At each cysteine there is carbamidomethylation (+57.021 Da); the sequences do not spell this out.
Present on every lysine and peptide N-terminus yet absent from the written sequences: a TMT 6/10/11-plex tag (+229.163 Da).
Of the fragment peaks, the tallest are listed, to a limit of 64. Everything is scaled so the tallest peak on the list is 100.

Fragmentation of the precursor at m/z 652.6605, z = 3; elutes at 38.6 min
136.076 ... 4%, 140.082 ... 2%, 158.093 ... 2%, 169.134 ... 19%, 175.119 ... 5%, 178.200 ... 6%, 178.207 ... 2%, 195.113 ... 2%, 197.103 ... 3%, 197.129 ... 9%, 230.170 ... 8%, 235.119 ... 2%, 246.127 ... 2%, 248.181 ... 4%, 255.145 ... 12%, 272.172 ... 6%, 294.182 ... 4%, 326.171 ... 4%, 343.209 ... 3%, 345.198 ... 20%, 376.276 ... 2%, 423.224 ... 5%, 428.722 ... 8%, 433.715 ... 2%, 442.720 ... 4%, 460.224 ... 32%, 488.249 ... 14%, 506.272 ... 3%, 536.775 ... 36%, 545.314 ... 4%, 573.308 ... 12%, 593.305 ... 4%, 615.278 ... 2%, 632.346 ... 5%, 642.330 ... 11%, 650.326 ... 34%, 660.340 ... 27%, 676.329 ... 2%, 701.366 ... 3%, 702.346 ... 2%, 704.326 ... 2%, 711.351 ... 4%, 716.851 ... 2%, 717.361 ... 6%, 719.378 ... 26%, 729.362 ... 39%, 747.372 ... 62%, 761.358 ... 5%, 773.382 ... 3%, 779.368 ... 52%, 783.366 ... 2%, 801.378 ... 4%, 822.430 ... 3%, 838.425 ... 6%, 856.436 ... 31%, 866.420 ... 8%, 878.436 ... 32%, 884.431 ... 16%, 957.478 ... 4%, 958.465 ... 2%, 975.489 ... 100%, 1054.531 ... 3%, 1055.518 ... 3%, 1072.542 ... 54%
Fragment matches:
  975.489 y9
  747.372 b5
  1072.542 y10
  779.368 y7
  729.362 b5-H2O
  536.775 y10++
  650.326 y6
  460.224 b2
  878.436 y8
  856.436 a6
  660.340 b4
  719.378 a5
  345.198 b1
  169.134 internal-PV-CO
  884.431 b6
  488.249 y9++
  255.145 y2-NH3
  573.308 b3
  642.330 b4-H2O
  197.129 internal-PV
  230.170 tag ion
  866.420 b6-H2O
  272.172 y2
  761.358 y7-H2O
  632.346 a4
  175.119 y1
  423.224 internal-PPVE
  326.171 internal-PVE
  442.720 b6++
  545.314 a3
  294.182 internal-PPV
  136.076 imm(Y)
  593.305 y5
  957.478 y9-H2O
  1054.531 y10-H2O
  343.209 y3
  506.272 y4
  1055.518 y10-NH3
  958.465 y9-NH3
  433.715 b6-H2O++
  195.113 internal-PP
  235.119 internal-HP
  716.851 b12-H2O++
  158.093 y1-NH3
Top hit: N[Deamidated]DISSHPPVEGSYAPR
Confidence: high
Mass error: +0.5 ppm
Cleavages seen: 15 of 15
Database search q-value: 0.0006
Protein: Staphylococcal nuclease domain-containing protein 1 (Snd1, Q78PY7)
Position in protein: 716-731
Protein's organism: Mus musculus
Order not fixed by the main ion series: none

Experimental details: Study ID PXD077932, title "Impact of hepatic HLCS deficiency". The material is from Mus musculus. Experimental condition: run type: fraction series; material: liver; genotype: Hlcs floxed; time: 24 h fasted; tmt mix: eGFP-injected control and iCre-injected Hlcs liver knockout; fraction: 5. The sample was digested using trypsin. Precursors were fragmented using HCD; instrument: Orbitrap Fusion Lumos.